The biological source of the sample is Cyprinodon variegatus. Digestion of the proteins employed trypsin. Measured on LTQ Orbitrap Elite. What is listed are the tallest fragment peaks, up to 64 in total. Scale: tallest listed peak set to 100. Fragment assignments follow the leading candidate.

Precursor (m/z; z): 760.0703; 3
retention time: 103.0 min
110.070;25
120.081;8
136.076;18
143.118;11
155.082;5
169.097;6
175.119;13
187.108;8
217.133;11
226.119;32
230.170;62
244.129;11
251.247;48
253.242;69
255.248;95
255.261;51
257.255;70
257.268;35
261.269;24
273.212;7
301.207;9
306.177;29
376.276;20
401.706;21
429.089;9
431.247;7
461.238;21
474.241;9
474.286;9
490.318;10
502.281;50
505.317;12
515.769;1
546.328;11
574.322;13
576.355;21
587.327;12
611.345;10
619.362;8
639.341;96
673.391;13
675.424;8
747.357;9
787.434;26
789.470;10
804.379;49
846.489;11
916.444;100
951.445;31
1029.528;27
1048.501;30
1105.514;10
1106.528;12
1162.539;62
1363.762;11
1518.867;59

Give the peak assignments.
376.276 y1; 505.317 y2; 576.355 y3; 675.424 y4; 789.470 y5; 431.247 b2; 502.281 b3; 639.341 b4; 401.706 b5++; 916.444 b6; 1029.528 b7; 474.286 a3; 611.345 a4; 110.070 imm(H); 120.081 imm(F); 136.076 imm(Y); 230.170 whole tag

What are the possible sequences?
(+229.16)-SNAHYNLQNAFNVAEK(+229.16) [near certain]

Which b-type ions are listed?
b2, b3, b4, b5, b6 and b7.

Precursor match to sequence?
Error -0.7 ppm vs. calculated m/z 760.0709.

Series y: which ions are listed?
y1, y2, y3, y4 and y5.

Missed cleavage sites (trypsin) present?
No site was missed.